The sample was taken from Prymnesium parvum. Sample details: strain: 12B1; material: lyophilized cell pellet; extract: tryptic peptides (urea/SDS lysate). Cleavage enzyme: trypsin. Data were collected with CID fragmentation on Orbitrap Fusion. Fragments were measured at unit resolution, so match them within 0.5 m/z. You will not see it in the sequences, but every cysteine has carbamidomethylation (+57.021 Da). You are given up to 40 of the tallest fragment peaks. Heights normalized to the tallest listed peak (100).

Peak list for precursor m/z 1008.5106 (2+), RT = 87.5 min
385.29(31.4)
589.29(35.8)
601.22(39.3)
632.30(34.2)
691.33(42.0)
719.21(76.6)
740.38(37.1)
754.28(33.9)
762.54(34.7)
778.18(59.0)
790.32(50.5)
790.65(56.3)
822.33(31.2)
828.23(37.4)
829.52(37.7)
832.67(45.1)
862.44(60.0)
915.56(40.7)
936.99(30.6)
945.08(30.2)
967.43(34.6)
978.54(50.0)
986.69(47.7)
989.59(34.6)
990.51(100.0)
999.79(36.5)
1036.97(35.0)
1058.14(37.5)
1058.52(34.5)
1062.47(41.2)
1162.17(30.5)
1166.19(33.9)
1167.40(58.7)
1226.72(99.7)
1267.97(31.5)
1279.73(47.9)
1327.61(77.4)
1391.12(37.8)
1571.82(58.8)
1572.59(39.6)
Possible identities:
1. ADSVGTSATPALLISDENVR (confidence 90%)
Modifications: none | Theoretical neutral mass: 2015.0171 Da | Protein's organism: Prymnesium parvum | Residues the ladder does not order: A1-D2, S3-V4, G5-A8, P10-A11, D16-R20
Labelled peaks:
385.29(31.4) <unknown>
589.29(35.8) <unknown>
601.22(39.3) <unknown>
632.30(34.2) <y5+>
691.33(42.0) <unknown>
719.21(76.6) <y6+>
740.38(37.1) <unknown>
754.28(33.9) <unknown>
762.54(34.7) <unknown>
778.18(59.0) <unknown>
790.32(50.5) <b9+>
790.65(56.3) <unknown>
822.33(31.2) <y16++>
828.23(37.4) <unknown>
829.52(37.7) <unknown>
832.67(45.1) <unknown>
862.44(60.0) <unknown>
915.56(40.7) <y18++>
936.99(30.6) <unknown>
945.08(30.2) <unknown>
967.43(34.6) <unknown>
978.54(50.0) <unknown>
986.69(47.7) <unknown>
989.59(34.6) <unknown>
990.51(100.0) <unknown>
999.79(36.5) <parent-H2O++>
1036.97(35.0) <unknown>
1058.14(37.5) <unknown>
1058.52(34.5) <y9+>
1062.47(41.2) <unknown>
1162.17(30.5) <unknown>
1166.19(33.9) <unknown>
1167.40(58.7) <unknown>
1226.72(99.7) <y11+>
1267.97(31.5) <unknown>
1279.73(47.9) <unknown>
1327.61(77.4) <y12+>
1391.12(37.8) <unknown>
1571.82(58.8) <unknown>
1572.59(39.6) <unknown>